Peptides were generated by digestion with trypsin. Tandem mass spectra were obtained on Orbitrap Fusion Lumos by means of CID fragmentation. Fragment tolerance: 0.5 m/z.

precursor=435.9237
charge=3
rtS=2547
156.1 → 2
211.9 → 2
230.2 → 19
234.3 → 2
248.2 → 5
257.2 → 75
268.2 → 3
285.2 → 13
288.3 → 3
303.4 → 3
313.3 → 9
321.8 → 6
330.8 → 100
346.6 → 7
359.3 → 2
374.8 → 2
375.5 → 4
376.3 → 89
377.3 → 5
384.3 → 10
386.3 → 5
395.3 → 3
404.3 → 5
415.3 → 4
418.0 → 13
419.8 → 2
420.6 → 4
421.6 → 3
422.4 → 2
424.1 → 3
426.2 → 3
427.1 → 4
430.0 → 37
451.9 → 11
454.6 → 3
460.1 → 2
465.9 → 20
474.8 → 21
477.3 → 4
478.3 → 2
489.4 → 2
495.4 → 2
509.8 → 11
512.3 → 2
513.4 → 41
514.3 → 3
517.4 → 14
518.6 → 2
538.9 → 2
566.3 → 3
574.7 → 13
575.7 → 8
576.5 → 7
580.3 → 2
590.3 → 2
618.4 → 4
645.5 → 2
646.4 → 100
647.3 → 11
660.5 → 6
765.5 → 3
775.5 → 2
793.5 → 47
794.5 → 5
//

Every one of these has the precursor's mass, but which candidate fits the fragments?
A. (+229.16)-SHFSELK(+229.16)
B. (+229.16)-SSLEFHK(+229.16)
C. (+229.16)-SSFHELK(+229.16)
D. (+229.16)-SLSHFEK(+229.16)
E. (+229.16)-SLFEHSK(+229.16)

B, that is, (+229.16)-SSLEFHK(+229.16). A count of matched b and y ions gives 7 for A, 13 for B, 7 for C, 6 for D and 5 for E.

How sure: 99%
Ion assignments:
| m/z | ion |
|---|---|
| 646.4 | b4 |
| 330.8 | y6^3 or y3^2 |
| 376.3 | y1 |
| 257.2 | y2^2 |
| 793.5 | b5 |
| 513.4 | y2 |
| 430.0 | prec-H2O^3 |
| 465.9 | b6^2 |
| 517.4 | b3 |
| 451.9 | y5^2 |
| 647.3 | b4+i |
| 660.5 | y3 |
| 377.3 | y1+i |
| 794.5 | b5+i |
| 404.3 | b2 |
| 395.3 | y4^2 |
| 514.3 | y2+i |